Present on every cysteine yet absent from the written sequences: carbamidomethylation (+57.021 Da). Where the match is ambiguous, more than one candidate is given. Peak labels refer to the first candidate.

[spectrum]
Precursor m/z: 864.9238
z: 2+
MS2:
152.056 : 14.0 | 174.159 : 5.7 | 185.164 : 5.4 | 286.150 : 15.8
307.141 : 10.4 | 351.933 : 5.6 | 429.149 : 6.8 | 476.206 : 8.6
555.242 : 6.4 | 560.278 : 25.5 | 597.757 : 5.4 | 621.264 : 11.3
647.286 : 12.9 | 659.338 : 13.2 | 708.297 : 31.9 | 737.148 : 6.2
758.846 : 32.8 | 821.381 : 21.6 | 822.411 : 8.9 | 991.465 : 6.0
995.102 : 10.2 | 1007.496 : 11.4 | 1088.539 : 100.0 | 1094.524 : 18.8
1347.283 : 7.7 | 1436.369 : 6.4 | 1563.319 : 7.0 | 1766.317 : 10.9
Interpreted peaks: 185.16 a2, 307.14 y2, 621.26 y5, 708.30 y6, 758.85 y14(2+), 821.38 y7, 1088.54 y10
Call: LVGPNCPGIISADQCK, probability 90%
Chemical formula: C72H121N21O24S2 | Calculated mass: 1727.8335 Da | Error: -0.2 ppm | Share of listed intensity explained: 50% | Backbone bonds with an ion: 6 of 15 | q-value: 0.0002 | Observed mass: 1727.833 Da

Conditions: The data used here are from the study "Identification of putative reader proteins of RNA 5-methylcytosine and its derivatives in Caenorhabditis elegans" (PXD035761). The sample was sourced from Caenorhabditis elegans. The sample: material: whole worm lysate, RNA bait pulldown; time: gravid adult; medium: NGM plates with E. coli HB101. Digestion of the proteins employed trypsin. Data were collected on Q Exactive. Fragment peaks have been charge-reduced to 1+ wherever their charge could be determined.